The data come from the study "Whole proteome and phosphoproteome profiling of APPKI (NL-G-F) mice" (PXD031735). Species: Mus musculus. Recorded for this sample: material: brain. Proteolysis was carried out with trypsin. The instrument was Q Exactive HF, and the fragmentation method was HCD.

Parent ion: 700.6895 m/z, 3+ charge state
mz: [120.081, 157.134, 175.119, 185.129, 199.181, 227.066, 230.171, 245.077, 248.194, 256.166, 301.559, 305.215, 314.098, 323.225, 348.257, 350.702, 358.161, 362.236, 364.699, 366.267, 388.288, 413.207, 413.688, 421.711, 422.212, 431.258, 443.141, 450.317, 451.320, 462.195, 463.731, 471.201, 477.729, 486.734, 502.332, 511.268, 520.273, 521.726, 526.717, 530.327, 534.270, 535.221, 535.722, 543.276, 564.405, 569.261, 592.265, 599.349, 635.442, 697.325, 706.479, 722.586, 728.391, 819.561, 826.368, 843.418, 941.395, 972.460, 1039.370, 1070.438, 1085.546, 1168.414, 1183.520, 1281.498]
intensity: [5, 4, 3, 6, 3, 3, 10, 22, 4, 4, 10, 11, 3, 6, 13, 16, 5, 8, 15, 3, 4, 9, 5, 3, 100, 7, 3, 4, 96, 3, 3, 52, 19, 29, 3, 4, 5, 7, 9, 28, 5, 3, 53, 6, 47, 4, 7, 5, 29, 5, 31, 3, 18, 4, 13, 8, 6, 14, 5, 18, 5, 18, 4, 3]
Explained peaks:
451.320 → y1
564.405 → y2
635.442 → y3
706.479 → y4
819.561 → y5
362.236 → b1
1039.370 → b6
1168.414 → b7
1281.498 → b8
431.258 → b2-H3PO4
530.327 → b3-H3PO4
697.325 → b4-H3PO4
826.368 → b5-H3PO4
941.395 → b6-H3PO4
1070.438 → b7-H3PO4
1183.520 → b8-H3PO4
256.166 → int IAA
358.161 → int DEL
305.215 → intact tag
Assignment: (tmtpro)-GS(ph)VS(ph)EDELIAAIK(tmtpro)
Confidence: 99%
Modified residues: a TMTpro tag on the N-terminus, phosphorylation on S2, phosphorylation on S4 and a TMTpro tag on K13 | Explained intensity: 40% | Cleavages seen: 8 of 12 | Protein match: Reticulon-1 (Rtn1, Q8K0T0) | Neutral mass: 2099.047 Da